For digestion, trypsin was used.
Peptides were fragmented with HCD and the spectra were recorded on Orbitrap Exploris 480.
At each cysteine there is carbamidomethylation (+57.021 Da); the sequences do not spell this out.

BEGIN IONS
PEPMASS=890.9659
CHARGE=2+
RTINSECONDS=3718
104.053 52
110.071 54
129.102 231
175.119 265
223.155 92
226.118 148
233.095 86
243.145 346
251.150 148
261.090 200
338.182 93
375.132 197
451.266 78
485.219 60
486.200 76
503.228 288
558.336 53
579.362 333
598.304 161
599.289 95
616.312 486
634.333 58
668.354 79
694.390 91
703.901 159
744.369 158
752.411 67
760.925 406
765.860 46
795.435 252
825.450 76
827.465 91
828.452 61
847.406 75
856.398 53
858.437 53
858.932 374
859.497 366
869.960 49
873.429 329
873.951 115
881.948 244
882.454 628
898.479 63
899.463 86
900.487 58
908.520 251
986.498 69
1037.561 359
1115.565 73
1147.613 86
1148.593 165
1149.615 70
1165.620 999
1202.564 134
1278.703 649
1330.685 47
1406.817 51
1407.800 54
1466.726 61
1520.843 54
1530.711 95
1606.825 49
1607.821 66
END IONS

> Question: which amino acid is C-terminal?
R = arginine.

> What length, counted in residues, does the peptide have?
The peptide is 14 residues long.

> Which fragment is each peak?
175.12  y1
338.18  y2
451.27  y3
579.36  y4
694.39  y5
795.44  y6
908.52  y7
1037.56  y8
1165.62  y9
1278.70  y10
703.90  y11^2+
1520.84  y12
760.93  y12^2+
825.45  y13^2+
261.09  b2
375.13  b3
503.23  b4
616.31  b5
744.37  b6
986.50  b8
1202.56  b10
1606.83  b13
1147.61  y9-18
1148.59  y9-17
752.41  y12-17^2+
485.22  b4-18
486.20  b4-17
598.30  b5-18
599.29  b5-17
233.10  a2
882.45  parent-17^2+
243.15  int NK
104.05  Imm-M
1607.82  b13 isotope

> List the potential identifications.
- MENKIQELTDKIYR	almost certain, 99%

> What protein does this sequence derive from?
ATP synthase subunit E (BT_1301, Q8A873, Bacteroides thetaiotaomicron), residues 1 to 14 (other genes whose proteins hold it: 4).

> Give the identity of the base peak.
At m/z 1165.620: y9, corresponding to the last 9 residues (QELTDKIYR), charge 1+.

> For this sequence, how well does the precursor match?
Compared with the calculated m/z (890.9667), the error amounts to -0.9 ppm.

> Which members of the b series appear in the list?
b2, b3, b4, b5, b6, b8, b10 and b13.